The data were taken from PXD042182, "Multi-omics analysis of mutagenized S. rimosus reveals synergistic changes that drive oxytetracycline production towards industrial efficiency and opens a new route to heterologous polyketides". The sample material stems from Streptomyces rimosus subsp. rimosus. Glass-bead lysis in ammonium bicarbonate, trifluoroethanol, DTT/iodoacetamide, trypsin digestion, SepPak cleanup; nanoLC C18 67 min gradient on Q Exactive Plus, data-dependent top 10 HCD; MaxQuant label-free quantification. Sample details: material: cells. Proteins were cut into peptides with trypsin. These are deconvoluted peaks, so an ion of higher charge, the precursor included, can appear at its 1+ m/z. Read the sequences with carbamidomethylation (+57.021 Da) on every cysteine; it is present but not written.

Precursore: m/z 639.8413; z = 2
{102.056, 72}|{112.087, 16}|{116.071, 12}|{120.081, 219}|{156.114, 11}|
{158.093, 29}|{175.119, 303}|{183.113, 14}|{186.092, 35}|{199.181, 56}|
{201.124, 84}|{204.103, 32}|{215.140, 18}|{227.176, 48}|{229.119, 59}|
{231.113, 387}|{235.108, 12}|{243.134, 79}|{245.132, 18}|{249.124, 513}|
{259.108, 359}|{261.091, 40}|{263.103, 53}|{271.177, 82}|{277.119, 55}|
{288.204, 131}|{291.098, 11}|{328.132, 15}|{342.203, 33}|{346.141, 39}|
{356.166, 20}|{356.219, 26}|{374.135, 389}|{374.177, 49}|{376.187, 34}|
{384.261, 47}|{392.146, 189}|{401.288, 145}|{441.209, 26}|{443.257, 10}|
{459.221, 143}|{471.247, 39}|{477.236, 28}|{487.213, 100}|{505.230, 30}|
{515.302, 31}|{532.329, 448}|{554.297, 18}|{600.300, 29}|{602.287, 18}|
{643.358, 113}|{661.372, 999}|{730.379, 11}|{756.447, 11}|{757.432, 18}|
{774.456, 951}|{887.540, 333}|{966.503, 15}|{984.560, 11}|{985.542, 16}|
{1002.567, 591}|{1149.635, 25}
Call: EFDLLEMLLR
Chance of being right: 99%
Mods: none
Precursor error: -0.7 ppm
Bond coverage: 9 of 9
Protein: Sensory transduction protein RegX3 (regX1, A0ABY3Z1A2)
Residues: 157-166
Protein's organism: Streptomyces rimosus
Residues the ladder does not order: none
What each peak is: 175.119 y1 | 288.204 y2 | 401.288 y3 | 532.329 y4 | 661.372 y5 | 774.456 y6 | 887.540 y7 | 1002.567 y8 | 1149.635 y9 | 277.119 b2 | 392.146 b3 | 505.230 b4 | 158.093 y1-17 | 271.177 y2-17 | 384.261 y3-17 | 515.302 y4-17 | 643.358 y5-18 | 756.447 y6-18 | 757.432 y6-17 | 984.560 y8-18 | 985.542 y8-17 | 259.108 b2-18 | 374.135 b3-18 | 600.300 b5-18 | 102.056 a1 | 249.124 a2 | 477.236 a4 | 199.181 int. LL-28 | 201.124 int. DL-28 | 215.140 int. LE-28 | 227.176 int. LL | 229.119 int. DL | 235.108 int. FD-28 | 243.134 int. LE | 245.132 int. ML | 261.091 int. EM | 263.103 int. FD | 342.203 int. DLL | 356.166 int. LEM-18 | 356.219 int. LLE | 374.177 int. LEM | 376.187 int. FDL | 471.247 int. DLLE | 112.087 imm. R-17 | 120.081 imm. F